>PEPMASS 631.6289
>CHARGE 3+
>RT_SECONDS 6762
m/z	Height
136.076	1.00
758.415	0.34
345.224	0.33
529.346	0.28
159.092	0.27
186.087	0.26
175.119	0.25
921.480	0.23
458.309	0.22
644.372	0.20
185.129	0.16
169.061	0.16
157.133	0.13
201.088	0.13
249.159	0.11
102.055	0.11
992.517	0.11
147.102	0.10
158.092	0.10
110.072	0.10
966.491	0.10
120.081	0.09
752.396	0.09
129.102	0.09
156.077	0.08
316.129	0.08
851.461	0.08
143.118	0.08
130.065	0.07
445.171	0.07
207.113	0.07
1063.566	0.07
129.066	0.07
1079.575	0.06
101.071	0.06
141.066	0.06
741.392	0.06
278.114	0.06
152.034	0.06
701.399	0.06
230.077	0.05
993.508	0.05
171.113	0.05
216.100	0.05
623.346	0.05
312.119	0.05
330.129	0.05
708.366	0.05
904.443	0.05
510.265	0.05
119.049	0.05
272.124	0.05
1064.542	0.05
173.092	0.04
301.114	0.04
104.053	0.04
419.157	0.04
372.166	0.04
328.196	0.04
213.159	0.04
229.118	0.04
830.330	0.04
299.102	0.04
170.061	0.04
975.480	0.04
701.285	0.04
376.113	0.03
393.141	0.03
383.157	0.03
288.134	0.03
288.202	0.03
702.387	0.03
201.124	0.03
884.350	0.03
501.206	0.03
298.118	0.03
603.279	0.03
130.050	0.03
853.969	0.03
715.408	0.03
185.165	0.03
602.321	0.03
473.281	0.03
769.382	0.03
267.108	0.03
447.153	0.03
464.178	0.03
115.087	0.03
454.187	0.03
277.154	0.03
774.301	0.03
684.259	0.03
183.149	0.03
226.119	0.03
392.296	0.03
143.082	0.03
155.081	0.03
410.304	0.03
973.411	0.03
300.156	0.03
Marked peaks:
101.071  Q immonium
102.055  E immonium
115.087  int(AA-CO)
136.076  Y immonium
143.082  int(AA)
143.118  int(IG-CO)
157.133  int(AI-CO)
158.092  a2
159.092  W immonium
169.061  b2-NH3
171.113  int(IG)
173.092  int(EA-CO)
175.119  y1
185.129  int(AI)
186.087  b2
201.088  int(EA)
230.077  int(ND)
272.124  int(AEA)
278.114  int(YN)
288.134  int(WE-CO)
288.202  y2
298.118  int(WE-H2O)
300.156  int(DAI)
301.114  int(NDA)
312.119  int(EEA-H2O)
316.129  int(WE)
328.196  y3-NH3
330.129  int(EEA)
345.224  y3
372.166  b3
393.141  int(YND)
445.171  int(WEE)
458.309  y4
464.178  int(AYND)
501.206  b4
529.346  y5
644.372  y6
684.259  b6-NH3
701.285  b6
741.392  y7-NH3
758.415  y7
830.330  b7
921.480  y8
975.480  y9-NH3
992.517  y9
Rank 1: GQWEEAEAAYNDAIGLR
Certainty: secure, 99%
Alternatives: none found
Chemical formula: C82H121N23O29
Bonds covered: 14 of 16
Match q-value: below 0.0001
Protein match: SAM domain-containing protein (CHLRE_16g687966v5, A0A2K3CW66)
Residues: 1122-1138
Measured neutral mass: 1891.865 Da

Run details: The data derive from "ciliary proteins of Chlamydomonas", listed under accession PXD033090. Source species: Chlamydomonas reinhardtii. Recorded for this sample: strain: 21gr (CC-1690, mt+); genotype: wild type; material: cilia. Enzymatic digestion was performed using trypsin. Spectra were acquired by HCD fragmentation; the instrument was Q Exactive HF.